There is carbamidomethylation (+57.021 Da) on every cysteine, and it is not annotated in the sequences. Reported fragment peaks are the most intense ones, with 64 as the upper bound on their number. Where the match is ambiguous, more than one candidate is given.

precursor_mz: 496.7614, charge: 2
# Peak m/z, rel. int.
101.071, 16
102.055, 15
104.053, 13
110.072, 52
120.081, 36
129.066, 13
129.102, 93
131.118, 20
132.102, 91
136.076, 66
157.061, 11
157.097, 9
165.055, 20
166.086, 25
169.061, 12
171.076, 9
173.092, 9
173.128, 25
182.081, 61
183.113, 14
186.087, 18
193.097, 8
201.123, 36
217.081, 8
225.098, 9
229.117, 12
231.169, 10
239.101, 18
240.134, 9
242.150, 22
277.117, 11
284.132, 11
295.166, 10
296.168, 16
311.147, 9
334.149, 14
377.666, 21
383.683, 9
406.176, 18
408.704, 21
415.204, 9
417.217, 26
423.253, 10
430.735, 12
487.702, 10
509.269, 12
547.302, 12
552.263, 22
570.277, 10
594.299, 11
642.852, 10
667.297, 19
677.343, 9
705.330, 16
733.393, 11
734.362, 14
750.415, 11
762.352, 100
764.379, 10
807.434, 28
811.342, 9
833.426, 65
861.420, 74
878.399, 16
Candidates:
#1 GQYREAGVL 99%
Explained intensity: 37%
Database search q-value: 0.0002
Residues whose order the peaks leave open: G1-Q2, Y3-A6
Ions assigned:
- 762.352: b7
- 132.102: y1
- 861.420: b8
- 136.076: imm Y
- 833.426: a8
- 807.434: y7
- 186.087: b2
- 705.330: b6
- 101.071: imm Q
- 102.055: imm E
- 734.362: a7
- 169.061: b2-NH3
- 231.169: y2

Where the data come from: The biological material was derived from Homo sapiens. The sample: material: prefrontal cortex, sarkosyl-insoluble filament extract; clinical group: FTLD-TDP type C; extract: sarkosyl-insoluble, chymotrypsin digest; fraction: 1. Peptides were produced with chymotrypsin as the protease. Instrument = Q Exactive Plus; fragmentation = HCD.